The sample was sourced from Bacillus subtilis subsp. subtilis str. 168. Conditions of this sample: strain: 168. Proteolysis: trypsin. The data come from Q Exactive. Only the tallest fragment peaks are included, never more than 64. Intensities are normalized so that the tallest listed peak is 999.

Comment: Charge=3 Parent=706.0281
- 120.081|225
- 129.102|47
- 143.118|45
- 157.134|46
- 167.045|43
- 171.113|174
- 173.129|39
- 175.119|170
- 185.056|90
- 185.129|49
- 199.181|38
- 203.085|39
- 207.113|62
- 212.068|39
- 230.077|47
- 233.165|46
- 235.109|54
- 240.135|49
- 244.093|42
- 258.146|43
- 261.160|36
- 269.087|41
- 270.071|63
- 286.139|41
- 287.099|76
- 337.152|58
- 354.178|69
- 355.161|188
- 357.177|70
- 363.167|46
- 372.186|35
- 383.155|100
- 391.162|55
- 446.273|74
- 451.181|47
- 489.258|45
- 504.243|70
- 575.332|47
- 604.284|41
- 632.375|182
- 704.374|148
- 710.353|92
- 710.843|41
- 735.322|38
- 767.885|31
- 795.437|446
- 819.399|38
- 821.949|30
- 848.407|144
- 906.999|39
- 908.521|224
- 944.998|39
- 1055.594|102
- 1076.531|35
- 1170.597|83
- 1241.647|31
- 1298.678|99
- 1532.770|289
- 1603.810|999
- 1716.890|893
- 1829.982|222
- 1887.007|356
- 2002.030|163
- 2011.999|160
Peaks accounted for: 175.119 y1; 575.332 y5; 704.374 y6; 819.399 y7; 710.353 y12^2; 1532.770 y13; 1603.810 y14; 1716.890 y15; 1829.982 y16; 1887.007 y17; 2002.030 y18; 230.077 b2; 287.099 b3; 212.068 b2-H2O; 269.087 b3-H2O; 270.071 b3-NH3; 383.155 b4-NH3; 143.118 internal GL-CO; 157.134 internal IA-CO; 171.113 internal GL; 185.129 internal IA; 286.139 internal N(deam)GL
Rank 1: NN(deam)GLIALSLREDDELMGVR
Est. probability: 0.98
Chemical formula: C88H150N26O32S
Mass error: -0.3 ppm
Intensity explained: 55%
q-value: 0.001